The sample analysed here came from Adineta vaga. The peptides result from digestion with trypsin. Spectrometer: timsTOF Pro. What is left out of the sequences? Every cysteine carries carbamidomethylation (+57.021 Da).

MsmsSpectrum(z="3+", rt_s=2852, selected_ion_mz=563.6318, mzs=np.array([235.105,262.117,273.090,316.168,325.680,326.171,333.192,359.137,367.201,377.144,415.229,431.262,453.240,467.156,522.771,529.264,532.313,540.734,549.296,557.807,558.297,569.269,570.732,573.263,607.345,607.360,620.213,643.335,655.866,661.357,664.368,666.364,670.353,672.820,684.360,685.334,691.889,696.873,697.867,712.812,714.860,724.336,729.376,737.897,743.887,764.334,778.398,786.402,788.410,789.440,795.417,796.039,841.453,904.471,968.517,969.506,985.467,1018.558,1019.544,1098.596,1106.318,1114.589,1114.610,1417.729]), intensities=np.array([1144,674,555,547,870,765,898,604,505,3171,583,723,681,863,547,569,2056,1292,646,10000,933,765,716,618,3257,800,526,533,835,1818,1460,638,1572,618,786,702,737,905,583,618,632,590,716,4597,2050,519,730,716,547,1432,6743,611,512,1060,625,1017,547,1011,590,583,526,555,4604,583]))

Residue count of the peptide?
A total of 15 residues.

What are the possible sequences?
VDFNVPLDKETGQVK, 99%

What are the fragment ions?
{"y4": 431.262, "y5 +T": 532.313, "y6 +E": 661.357, "y7 +K": 789.440, "y8 +D": 904.471, "y10 +PL": 1114.610, "y10++": 557.807, "y11++ +V": 607.345, "y12++ +N": 664.368, "y13++ +F": 737.897, "y14++ +D": 795.417, "y6-H2O": 643.335, "y10-NH3++": 549.296, "y13-NH3++": 729.376, "y14-H2O++": 786.402, "FN internal": 262.117, "PLD internal": 326.171, "DFN internal": 377.144, "PLDKET internal": 684.360}

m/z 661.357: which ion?
What appears at m/z 661.357 is y6, namely the last 6 residues (ETGQVK), charge 1+.

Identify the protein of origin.
Phosphoglycerate kinase (EDS130_LOCUS19870, A0A814P124, Adineta ricciae), residues 30 to 44; it is shared, with other genes numbering 2.

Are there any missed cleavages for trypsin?
Yes; the enzyme missed 1, after K9.